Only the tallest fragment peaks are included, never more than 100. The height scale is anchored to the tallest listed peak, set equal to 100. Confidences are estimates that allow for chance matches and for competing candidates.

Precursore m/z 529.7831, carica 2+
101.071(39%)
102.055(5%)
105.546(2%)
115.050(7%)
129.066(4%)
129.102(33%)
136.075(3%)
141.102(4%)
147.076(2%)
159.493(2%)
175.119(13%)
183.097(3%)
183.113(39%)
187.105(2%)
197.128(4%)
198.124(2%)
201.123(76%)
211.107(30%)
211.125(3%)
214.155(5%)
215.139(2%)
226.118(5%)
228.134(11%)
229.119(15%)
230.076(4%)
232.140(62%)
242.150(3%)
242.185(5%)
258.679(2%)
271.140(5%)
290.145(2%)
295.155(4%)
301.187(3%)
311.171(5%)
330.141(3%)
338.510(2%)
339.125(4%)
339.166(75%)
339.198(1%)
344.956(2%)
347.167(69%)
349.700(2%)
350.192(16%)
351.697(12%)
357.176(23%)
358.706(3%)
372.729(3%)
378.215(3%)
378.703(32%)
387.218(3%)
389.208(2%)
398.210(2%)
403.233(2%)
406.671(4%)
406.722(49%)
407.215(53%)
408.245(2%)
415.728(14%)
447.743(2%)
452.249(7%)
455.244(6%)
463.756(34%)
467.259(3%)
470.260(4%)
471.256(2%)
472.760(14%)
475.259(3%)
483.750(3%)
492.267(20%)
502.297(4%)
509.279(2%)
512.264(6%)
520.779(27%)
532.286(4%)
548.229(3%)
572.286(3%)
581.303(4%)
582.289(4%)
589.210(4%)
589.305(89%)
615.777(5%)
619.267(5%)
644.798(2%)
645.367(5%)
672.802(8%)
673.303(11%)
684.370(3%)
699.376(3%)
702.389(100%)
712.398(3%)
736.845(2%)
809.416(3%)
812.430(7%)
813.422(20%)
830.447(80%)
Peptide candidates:
* EVQLK[+114.0429]DGR (confident)
Modifications: a diglycine remnant of ubiquitin on K5
Monoisotopic mass: 1057.5516 Da
Backbone bonds with an ion: 6 of 7
Order not shown by the fragments: E1-V2
Fragment assignments:
- 175.119: y1
- 232.140: y2
- 347.167: y3
- 589.305: y4
- 295.155: y4++
- 702.389: y5
- 351.697: y5++
- 830.447: y6
- 415.728: y6++
- 229.119: b2
- 357.176: b3
- 470.260: b4
- 712.398: b5
- 330.141: y3-NH3
- 812.430: y6-H2O
- 813.422: y6-NH3
- 406.722: y6-H2O++
- 407.215: y6-NH3++
- 211.107: b2-H2O
- 339.166: b3-H2O
- 452.249: b4-H2O
- 809.416: b6-H2O
- 102.055: a1
- 201.123: a2
- 520.779: p-H2O++
- 214.155: internal-QL-CO
- 228.134: internal-VQ
- 242.150: internal-QL
- 471.256: internal-LK[+114.0429]D
- 101.071: immonium Q

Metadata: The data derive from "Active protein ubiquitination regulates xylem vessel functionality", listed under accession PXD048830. Origin (species): Arabidopsis thaliana. Experimental condition: material: seedling; treatment: dexamethasone (DEX); dose: 10 uM; time: 6 h; medium: Murashige and Skoog medium; extract: ubiquitin remnant (K-ε-GG) peptide immunoprecipitation. The proteins had been digested by trypsin. Measured on Q Exactive Plus (HCD).